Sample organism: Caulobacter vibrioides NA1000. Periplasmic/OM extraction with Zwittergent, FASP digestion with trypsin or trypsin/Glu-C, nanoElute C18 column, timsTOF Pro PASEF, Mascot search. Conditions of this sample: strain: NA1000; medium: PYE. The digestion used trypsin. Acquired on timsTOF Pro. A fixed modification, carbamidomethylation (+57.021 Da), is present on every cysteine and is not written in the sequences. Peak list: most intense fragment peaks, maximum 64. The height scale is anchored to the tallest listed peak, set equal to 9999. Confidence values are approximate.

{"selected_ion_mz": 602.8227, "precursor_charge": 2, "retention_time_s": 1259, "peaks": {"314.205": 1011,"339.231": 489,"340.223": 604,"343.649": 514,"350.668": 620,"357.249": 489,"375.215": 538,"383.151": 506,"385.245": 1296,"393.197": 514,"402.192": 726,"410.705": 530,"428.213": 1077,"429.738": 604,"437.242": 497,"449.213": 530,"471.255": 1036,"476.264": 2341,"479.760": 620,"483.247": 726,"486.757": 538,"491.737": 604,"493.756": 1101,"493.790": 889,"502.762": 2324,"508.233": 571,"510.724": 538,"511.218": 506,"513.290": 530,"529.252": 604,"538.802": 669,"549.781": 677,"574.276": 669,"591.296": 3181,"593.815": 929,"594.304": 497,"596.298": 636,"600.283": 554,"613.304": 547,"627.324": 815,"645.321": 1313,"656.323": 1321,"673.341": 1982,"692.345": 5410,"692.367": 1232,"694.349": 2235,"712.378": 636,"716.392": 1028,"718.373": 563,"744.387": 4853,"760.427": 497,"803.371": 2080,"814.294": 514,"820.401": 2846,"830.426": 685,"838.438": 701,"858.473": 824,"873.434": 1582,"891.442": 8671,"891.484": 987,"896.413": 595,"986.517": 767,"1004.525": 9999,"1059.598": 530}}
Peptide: TVIAQTDTKVE
Certainty: very strong, 99%
Calculated monoisotopic mass: 1203.6347 Da
Matched intensity: 58%
Bond coverage: 8 of 10
Protein match: PspA/IM30 family regulatory protein (CCNA_02447, A0A0H3CC43)
Residues: 122-132
Neutral mass: 1203.631 Da
Cleavage: one end was not made by the enzyme
Stretches of unproven order: T1-V2, V10-E11
Explained peaks: b3 = 314.205, a4 = 357.249, b4 = 385.245, y7-NH3++ = 402.192, y7++ = 410.705, b9-NH3++ = 471.255, y4 = 476.264, b9++ = 479.760, y9-H2O++ = 493.756, y9++ = 502.762, y5-NH3 = 574.276, y5 = 591.296, p-H2O++ = 593.815, p-NH3++ = 594.304, y6 = 692.345, y7-NH3 = 803.371, y7 = 820.401, b8 = 830.426, y8-H2O = 873.434, y8 = 891.442, y9-H2O = 986.517, y9 = 1004.525